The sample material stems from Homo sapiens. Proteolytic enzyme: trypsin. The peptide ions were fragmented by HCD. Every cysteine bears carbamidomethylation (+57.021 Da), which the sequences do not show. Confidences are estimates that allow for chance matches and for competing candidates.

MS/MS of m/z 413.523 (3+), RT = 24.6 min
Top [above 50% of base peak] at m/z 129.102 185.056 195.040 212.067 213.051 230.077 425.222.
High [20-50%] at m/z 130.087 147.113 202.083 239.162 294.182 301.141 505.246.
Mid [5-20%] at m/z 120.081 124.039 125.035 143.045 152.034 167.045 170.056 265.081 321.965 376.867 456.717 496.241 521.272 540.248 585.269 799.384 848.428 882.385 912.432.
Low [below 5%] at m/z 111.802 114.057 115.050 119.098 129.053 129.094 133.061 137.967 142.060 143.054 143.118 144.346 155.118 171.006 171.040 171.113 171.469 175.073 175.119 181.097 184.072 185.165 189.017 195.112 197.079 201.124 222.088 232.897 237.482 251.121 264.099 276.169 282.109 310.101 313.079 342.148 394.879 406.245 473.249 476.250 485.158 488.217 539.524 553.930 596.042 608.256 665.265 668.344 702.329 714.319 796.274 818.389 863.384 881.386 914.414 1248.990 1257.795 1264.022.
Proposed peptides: {"DNPPM[+15.9949]KDMFK": "confident, 99%"}
Elemental formula: C53H83N13O17S2 | Monoisotopic mass: 1237.5471 Da | Share of listed intensity explained: 53% | Bond coverage: 7 of 9 | From protein: Exocyst complex component 8 (EXOC8, Q8IYI6) | Organism: Homo sapiens | Residues whose order the peaks leave open: D1-N2, P4-M5
What each peak is: y(1) = 147.11, y(2) = 294.18, y(3) = 425.22, y(4) = 540.25, y(5) = 668.34, y(7) = 912.43, y(7)^2 = 456.72, y(8)^2 = 505.25, b(2) = 230.08, y(1)-H2O = 129.10, y(1)-NH3 = 130.09, y(2)-H2O = 276.17, y(7)-CH4SO = 848.43, y(8)-CH4SO^2 = 473.25, y(8)-H2O^2 = 496.24, b(2)-H2O = 212.07, b(2)-NH3 = 213.05, b(3)-NH3 = 310.10, b(8)-CH4SO = 881.39, a(2) = 202.08, internal PP = 195.11, internal PPM[+15.9949] = 342.15, internal PM[+15.9949]KD = 488.22, internal PPM[+15.9949]KD = 585.27, imm. F = 120.08, b(8)-CH4SO+i = 882.39